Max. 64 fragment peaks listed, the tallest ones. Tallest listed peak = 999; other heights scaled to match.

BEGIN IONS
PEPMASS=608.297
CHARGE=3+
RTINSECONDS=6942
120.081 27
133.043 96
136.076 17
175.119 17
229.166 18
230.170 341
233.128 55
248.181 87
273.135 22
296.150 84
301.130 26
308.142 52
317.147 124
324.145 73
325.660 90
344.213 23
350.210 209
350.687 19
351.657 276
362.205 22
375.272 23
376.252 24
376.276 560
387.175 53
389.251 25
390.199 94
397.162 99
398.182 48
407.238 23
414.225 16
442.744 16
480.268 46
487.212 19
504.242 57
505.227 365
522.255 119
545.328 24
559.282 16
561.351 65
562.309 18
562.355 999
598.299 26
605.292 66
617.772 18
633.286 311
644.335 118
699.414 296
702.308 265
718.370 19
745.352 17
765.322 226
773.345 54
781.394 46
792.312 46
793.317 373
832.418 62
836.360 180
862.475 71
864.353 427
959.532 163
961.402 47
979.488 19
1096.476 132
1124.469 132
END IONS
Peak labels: {"133.043": "Imm-C(cam)", "136.076": "Imm-Y", "230.170": "intact tag", "273.135": "internal YH-CO", "296.150": "internal HW-CO", "301.130": "internal YH", "324.145": "internal HW", "350.210": "y3(2+)", "362.205": "a1", "376.276": "y1", "390.199": "b1", "398.182": "internal PYH", "480.268": "y5(2+)", "487.212": "b2-H2O", "505.227": "b2", "545.328": "y2-NH3", "562.355": "y2", "605.292": "a3", "633.286": "b3", "699.414": "y3", "765.322": "a4", "793.317": "b4", "836.360": "a5", "862.475": "y4", "864.353": "b5", "959.532": "y5", "961.402": "b6", "1096.476": "a7", "1124.469": "b7"}
Ranked matches:
  (tmt)-C(cam)DQC(cam)APYHWK(tmt) - very strong, 99%
Modified residues: a TMT 6/10/11-plex tag on the N-terminus, carbamidomethylation on C1, carbamidomethylation on C4 and a TMT 6/10/11-plex tag on K10 | Calculated mass: 1821.8696 Da | Share of listed intensity explained: 73% | Cleavages seen: 9 of 9 | From protein: Laminin subunit beta-3 (LAMB3, Q13751) | Location: 462-471 | Observed mass: 1821.869 Da | Stretches of unproven order: none
Probably co-isolated: (tmt)-NC(cam)LTNFHGM(ox)DLTR, 3+, precursor 608.63. Ions: y1 175.119, y3 389.251, b2 504.242, b4 718.370, b5 832.418, b6 979.488

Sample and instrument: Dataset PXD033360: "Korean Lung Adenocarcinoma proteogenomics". The analysed material came from Homo sapiens. Sample conditions: material: lung tissue; clinical group: never-smoker lung adenocarcinoma without EGFR or ALK alteration; extract: tryptic peptides, high-pH reversed-phase fraction, global proteome; fraction: 18. The protease here was trypsin. Setup: Q Exactive, HCD.